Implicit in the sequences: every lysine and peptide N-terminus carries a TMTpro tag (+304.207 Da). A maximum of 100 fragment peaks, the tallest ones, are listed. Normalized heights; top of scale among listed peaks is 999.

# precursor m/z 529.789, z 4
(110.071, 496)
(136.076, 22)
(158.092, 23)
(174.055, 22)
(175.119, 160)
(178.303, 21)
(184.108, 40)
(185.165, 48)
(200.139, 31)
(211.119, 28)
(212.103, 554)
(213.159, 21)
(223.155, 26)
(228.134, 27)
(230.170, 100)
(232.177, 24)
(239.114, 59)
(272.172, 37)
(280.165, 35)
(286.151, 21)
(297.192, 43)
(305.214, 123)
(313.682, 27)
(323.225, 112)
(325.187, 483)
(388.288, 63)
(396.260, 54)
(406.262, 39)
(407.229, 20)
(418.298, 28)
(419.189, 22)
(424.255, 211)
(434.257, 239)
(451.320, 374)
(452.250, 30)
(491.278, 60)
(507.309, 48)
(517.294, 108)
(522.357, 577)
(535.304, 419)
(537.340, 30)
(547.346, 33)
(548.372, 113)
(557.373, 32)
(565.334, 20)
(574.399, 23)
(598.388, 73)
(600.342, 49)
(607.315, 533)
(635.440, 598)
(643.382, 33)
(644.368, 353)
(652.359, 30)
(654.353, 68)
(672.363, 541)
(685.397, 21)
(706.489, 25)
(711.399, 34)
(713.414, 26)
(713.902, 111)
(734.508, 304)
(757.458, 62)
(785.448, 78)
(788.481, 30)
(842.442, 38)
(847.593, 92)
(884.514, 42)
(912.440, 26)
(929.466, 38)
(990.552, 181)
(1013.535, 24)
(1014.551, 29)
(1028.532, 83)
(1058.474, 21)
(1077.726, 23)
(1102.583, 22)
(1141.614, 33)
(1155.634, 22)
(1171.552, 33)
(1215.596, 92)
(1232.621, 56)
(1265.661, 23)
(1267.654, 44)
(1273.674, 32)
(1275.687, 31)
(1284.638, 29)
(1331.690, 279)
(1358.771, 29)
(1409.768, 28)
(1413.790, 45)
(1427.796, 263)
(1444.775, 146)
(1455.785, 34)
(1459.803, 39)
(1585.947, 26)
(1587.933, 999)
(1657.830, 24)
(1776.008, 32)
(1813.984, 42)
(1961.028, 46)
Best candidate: ETHIVW(diox)YKDER
ID confidence: probable
Alternative assignments: none found
Molecular formula: C83[13C]14H148N20[15N]4O28
Calculated monoisotopic mass: 2115.1246 Da
Share of listed intensity explained: 31%
Protein match: Myomesin-1 (Myom1, Q62234)
Measured neutral mass: 2115.127 Da
Peak annotations:
- 110.07: imm(H)
- 136.08: imm(Y)
- 158.09: y_1-NH3
- 175.12: y_1
- 286.15: y_2-H2O
- 305.21: whole tag
- 406.26: a_1
- 419.19: y_3
- 434.26: b_1
- 507.31: a_2
- 517.29: b_2-H2O
- 535.30: b_2
- 644.37: a_3
- 654.35: b_3-H2O
- 672.36: b_3
- 711.40: int(YKD)
- 785.45: b_4
- 884.51: b_5
- 929.47: int(W(diox)YKD)
- 1014.55: y_5
- 1102.58: b_6
- 1215.60: y_6-NH3
- 1232.62: y_6
- 1331.69: y_7
- 1444.78: y_8

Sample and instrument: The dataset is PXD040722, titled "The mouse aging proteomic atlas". Taxonomy: Mus musculus. The sample: strain: C57BL/6J; genotype: wild type; mixed in run: ages 6, 15, 24 and 30 months. Proteins were cut into peptides with trypsin. The instrument was Orbitrap Fusion Lumos.